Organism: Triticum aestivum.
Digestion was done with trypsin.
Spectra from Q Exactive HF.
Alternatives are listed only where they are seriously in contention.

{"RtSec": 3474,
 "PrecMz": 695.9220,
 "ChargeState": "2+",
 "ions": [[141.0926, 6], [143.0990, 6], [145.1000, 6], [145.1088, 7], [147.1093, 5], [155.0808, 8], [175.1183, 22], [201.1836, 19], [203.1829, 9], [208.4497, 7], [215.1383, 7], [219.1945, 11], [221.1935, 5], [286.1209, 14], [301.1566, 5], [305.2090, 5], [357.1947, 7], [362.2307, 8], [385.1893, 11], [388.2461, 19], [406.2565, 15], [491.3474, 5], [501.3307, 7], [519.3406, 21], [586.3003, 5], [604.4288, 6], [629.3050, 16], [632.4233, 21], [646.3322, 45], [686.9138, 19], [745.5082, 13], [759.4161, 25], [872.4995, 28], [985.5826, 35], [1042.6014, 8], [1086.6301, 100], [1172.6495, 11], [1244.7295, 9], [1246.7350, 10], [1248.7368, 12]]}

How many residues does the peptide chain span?
Its length is 10 residues.

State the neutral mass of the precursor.
By the relation M = (m/z − 1.00728) × 2, M is 1389.829 Da.

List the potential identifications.
[iTRAQ8plex]-TLILPGMVSR
ID confidence: 99%
Next best: n/a

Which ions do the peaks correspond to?
int. PG = 155.0808 | y1 = 175.1183 | int. PGM = 286.1209 | intact tag = 305.2090 | int. PGMV = 385.1893 | b1 = 406.2565 | a2 = 491.3474 | b2-H2O = 501.3307 | b2 = 519.3406 | a3 = 604.4288 | y6-NH3 = 629.3050 | b3 = 632.4233 | y6 = 646.3322 | parent-H2O^2 = 686.9138 | b4 = 745.5082 | y7 = 759.4161 | y8 = 872.4995 | y9 = 985.5826

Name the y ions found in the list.
y1, y6, y7, y8 and y9.

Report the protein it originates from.
Sucrose-phosphate synthase (LOC123086738, A0A3B6HV99), residues 1008 to 1017 (not unique: other genes encoding it, 3).

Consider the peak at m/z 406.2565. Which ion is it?
At m/z 406.2565: b1, corresponding to the first residue (T), charge 1+.